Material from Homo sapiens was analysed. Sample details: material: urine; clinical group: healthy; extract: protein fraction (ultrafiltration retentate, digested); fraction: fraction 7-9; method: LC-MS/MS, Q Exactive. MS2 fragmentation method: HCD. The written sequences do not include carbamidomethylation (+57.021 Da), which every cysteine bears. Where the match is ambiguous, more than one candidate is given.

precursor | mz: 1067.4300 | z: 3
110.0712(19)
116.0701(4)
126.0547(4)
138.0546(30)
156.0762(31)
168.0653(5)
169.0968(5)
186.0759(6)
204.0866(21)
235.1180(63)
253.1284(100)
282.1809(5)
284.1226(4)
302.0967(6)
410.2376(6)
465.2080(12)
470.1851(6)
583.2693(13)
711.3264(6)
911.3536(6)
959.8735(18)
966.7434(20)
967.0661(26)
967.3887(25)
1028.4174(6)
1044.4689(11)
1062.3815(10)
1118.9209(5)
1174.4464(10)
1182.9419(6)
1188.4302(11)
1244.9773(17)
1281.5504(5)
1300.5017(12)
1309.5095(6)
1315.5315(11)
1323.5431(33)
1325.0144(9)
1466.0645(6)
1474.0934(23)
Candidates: {"GEDPALQICCHPGCTPRPACCHCPDPH at M+1": "85%", "another sequence or form": "15%"}
Mods: only the fixed ones
Elemental formula: C128H195N43O42S6
Theoretical neutral mass: 3198.2769 Da
Bonds covered: 11 of 26
From protein: Arylsulfatase A (ARSA, P15289)
Taxon: Homo sapiens
Neutral mass: 3199.268 Da (M+1 peak)
Stretches of unproven order: G1-D3, P4-A5, G13-C23, P24-D25
Peaks accounted for: 110.0712 imm H; 156.0762 y1; 169.0968 int PA; 235.1180 y2-H2O; 253.1284 y2; 282.1809 int PAL; 284.1226 int DPA; 302.0967 b3; 410.2376 int PALQ; 465.2080 y4; 470.1851 b5; 583.2693 b6; 711.3264 b7; 911.3536 y15(2+); 959.8735 y16(2+); 1028.4174 y17(2+); 1188.4302 y19(2+); 1244.9773 y20(2+); 1300.5017 y21-NH3(2+); 1474.0934 b25(2+)